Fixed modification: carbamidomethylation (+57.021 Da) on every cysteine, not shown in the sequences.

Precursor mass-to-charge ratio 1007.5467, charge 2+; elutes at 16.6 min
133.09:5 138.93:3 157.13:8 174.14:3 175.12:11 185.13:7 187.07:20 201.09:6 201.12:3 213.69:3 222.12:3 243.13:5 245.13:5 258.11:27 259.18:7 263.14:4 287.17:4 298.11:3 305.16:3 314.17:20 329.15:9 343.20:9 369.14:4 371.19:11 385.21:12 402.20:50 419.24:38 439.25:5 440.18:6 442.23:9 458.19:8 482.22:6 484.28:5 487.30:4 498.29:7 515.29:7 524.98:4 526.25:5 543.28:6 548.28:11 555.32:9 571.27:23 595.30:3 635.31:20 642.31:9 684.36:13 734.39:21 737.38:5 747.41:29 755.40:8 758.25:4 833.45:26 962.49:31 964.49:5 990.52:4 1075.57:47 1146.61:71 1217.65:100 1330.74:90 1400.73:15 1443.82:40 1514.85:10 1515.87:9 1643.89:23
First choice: GEAIEAILAALEVVSEPFR [almost certain]
PTMs: none
Error: +0.3 ppm
Share of listed intensity explained: 74%
Backbone bonds with an ion: 16 of 18
Order not shown by the fragments: G1-E2, P17-F18
Ions assigned: internal AI-28 at 157.13; y1 at 175.12; internal AI at 185.13; b2 at 187.07; internal EA at 201.09; internal IE at 243.13; internal PF at 245.13; b3 at 258.11; y2-17 at 305.16; internal EAI at 314.17; a4 at 343.20; b4 at 371.19; internal AIEA at 385.21; y3 at 419.24; b5-18 at 482.22; a6 at 543.28; y4 at 548.28; b6 at 571.27; y5 at 635.31; b7 at 684.36; y6 at 734.39; y7 at 833.45; y8 at 962.49; y9 at 1075.57; y10 at 1146.61; y11 at 1217.65; y12 at 1330.74; y13 at 1443.82; y14 at 1514.85; y15 at 1643.89

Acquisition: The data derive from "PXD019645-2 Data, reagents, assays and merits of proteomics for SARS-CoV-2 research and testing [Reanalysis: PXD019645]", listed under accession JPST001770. The proteins had been digested by trypsin. Acquired on Orbitrap Fusion Lumos.